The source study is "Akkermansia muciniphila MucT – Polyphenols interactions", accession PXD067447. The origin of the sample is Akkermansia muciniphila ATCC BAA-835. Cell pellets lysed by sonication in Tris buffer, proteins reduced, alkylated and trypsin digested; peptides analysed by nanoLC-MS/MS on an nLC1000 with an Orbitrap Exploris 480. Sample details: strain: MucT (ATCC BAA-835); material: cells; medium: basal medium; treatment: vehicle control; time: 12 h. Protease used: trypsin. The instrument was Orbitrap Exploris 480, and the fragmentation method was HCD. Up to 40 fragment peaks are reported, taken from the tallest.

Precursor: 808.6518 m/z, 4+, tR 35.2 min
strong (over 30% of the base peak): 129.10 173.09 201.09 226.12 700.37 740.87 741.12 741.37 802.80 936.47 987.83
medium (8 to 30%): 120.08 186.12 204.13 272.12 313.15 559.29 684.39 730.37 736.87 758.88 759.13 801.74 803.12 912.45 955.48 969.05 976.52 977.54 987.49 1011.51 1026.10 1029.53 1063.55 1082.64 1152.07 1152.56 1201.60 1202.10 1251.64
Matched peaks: Imm-F (120.08); y1-H2O (129.10); a2 (173.09); y2-H2O (186.12); b2 (201.09); y2 (204.13); b3 (272.12); PQS internal (313.15); PQSFV internal (559.29); y6 (700.37); y26^4+ (740.87); y26^4+ isotope (741.12); y26^4+ 2nd isotope (741.37); y24^3+ (912.45); y16^2+ (936.47); y8 (976.52); y26^3+ (987.49); y26^3+ isotope (987.83); y9 (1063.55); y20^2+ (1152.07); y20^2+ isotope (1152.56); y21^2+ (1201.60); y21^2+ isotope (1202.10)
Likeliest peptide: AEAPQSFVVDMGKPYQVSSFSYLPRQDGK (highly likely, 90%)
Chemical formula: C145H219N37O45S | Calculated mass: 3230.5706 Da | Precursor error: +2.3 ppm | Bonds covered: 10 of 28 | Protein: alpha-L-fucosidase (Amuc_0392, B2UNB9) | Location: 603-631 | Species: Akkermansia muciniphila | Observed mass: 3230.578 Da | Order not fixed by the main ion series: A1-E2, P4-Q5, S6-V8, D10-K13, P14-F20, Y22-L23, P24-D27, G28-K29